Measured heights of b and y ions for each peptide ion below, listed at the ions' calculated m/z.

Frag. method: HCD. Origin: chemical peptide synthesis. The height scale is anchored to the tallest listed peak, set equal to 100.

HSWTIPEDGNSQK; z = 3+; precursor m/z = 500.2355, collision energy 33
147.113	13	y1
225.098	39	b2
275.171	4	y2
362.203	7	y3
411.178	15	b3
437.699	100	y8²⁺
512.225	55	b4
533.268	22	y5
625.309	17	b5
648.295	48	y6
777.337	34	y7
874.390	60	y8

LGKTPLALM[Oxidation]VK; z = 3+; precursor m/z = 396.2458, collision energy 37
147.113	81	y1
171.113	23	b2
200.631	2	b4²⁺
246.181	89	y2
249.158	9	b5²⁺
253.654	1	y4²⁺
299.208	35	b3
393.217	100	y3
400.255	77	b4
444.765	1	y8²⁺
497.308	31	b5
506.301	46	y4
537.323	1	y10²⁺
577.338	57	y5
610.392	6	b6
681.429	4	b7
690.422	12	y6
787.475	17	y7
888.522	2	y8

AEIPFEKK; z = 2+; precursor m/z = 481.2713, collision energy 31
147.113	2	y1
201.087	63	b2
275.208	12	y2
314.171	4	b3
324.689	19	y5²⁺
381.231	3	y6²⁺
404.250	5	y3
551.319	9	y4
648.372	100	y5
761.456	18	y6
890.498	2	y7

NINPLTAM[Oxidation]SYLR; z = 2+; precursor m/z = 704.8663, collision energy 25
175.119	5	y1
228.134	80	b2
288.203	3	y2
342.177	34	b3
439.230	3	b4
451.266	2	y3
485.755	2	y8²⁺
534.281	38	y9²⁺
538.298	6	y4
552.314	2	b5
591.303	57	y10²⁺
685.334	8	y5
756.371	18	y6
857.419	27	y7
970.503	8	y8
1067.555	100	y9
1181.598	44	y10

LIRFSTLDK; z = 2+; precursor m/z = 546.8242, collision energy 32
147.113	92	y1
227.175	5	b2
262.140	87	y2
375.224	10	y3
383.277	13	b3
473.771	3	b8²⁺
476.271	5	y4
490.282	8	y8²⁺
530.345	5	b4
563.304	3	y5
617.377	10	b5
710.372	8	y6
718.425	44	b6
831.509	49	b7
866.473	8	y7
946.536	100	b8
979.557	3	y8

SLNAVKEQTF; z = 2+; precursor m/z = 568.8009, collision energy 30
166.086	75	y1
201.123	90	b2
267.134	56	y2
315.166	51	b3
386.203	57	b4
395.193	6	y3
485.272	18	b5
486.261	6	b9²⁺
652.330	71	y5
742.409	11	b7
751.398	71	y6
822.436	41	y7
870.468	26	b8
936.479	100	y8
971.516	11	b9

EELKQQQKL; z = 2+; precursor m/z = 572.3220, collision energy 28
132.102	7	y1
259.092	76	b2
260.197	70	y2
372.177	15	b3
378.698	2	b6²⁺
386.737	20	y6²⁺
388.255	15	y3
442.727	2	b7²⁺
443.279	100	y7²⁺
500.271	7	b4
506.775	52	b8²⁺
507.801	21	y8²⁺
628.330	19	b5
644.373	46	y5
756.389	21	b6
772.468	61	y6
884.447	46	b7
1012.542	3	b8

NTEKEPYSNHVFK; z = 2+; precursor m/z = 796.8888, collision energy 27
147.113	4	y1
216.098	28	b2
294.181	23	y2
345.140	9	b3
393.250	10	y3
473.235	9	b4
600.768	18	b10²⁺
602.278	51	b5
624.822	13	y10²⁺
650.302	23	b11²⁺
689.344	7	y11²⁺
723.836	15	b12²⁺
739.867	8	y12²⁺
894.447	5	y7
991.500	100	y8
1063.469	5	b9
1120.542	38	y9
1200.528	6	b10
1248.637	14	y10
1299.596	13	b11
1377.680	3	y11